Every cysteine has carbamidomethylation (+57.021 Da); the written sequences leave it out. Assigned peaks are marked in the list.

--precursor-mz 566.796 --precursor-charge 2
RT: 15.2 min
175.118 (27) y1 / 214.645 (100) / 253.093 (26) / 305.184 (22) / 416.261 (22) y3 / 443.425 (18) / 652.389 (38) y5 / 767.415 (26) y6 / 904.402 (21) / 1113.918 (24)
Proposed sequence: DLHDHVIQR [99%]
Molecular formula: C48H77N17O15 | Matched intensity: 35%

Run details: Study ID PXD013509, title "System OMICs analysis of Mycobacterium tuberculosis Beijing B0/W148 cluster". The origin of the sample is Mycobacterium tuberculosis. The sample: material: cells; medium: Middlebrook 7H9 with OADC; extract: whole-cell lysate, in-gel trypsin digest. The proteins were cleaved with trypsin. The spectra were recorded on Q Exactive.